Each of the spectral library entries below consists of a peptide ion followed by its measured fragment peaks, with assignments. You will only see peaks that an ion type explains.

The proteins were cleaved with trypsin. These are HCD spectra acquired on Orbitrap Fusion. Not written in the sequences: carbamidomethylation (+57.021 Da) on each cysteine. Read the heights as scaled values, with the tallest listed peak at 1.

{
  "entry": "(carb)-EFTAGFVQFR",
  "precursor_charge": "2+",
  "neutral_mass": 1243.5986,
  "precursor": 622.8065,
  "mz": [120.08,145.06,145.10,173.06,173.09,175.12,205.10,221.13,231.11,249.12,305.16,320.12,322.19,377.18,403.16,421.17,433.22,450.25,454.24,474.20,492.21,527.78,549.23,549.31,696.38,736.38,753.40,807.41,824.44,925.49,1054.55,1072.56],
  "height": [0.36,0.16,0.04,0.58,0.05,0.14,0.03,0.10,0.10,0.09,0.03,0.21,0.10,0.04,0.45,0.10,0.04,0.15,0.04,0.17,0.03,0.06,0.06,0.26,0.19,0.04,1.00,0.03,0.51,0.33,0.04,0.13],
  "ion": ["imm(F)","a1+","int(TA-CO)","b1+","int(TA)","y1+","int(GF)","int(FT-CO)","int(FT-H2O)","int(FT)","y2-NH3+","b2+","y2+","int(FTAG)","b3-H2O+","b3+","y3-NH3+","y3+","y8-H2O++","b4-H2O+","b4+","y9-H2O++","b5+","y4+","y5+","y6-NH3+","y6+","y7-NH3+","y7+","y8+","y9-H2O+","y9+"]
}
Match confidence: 90%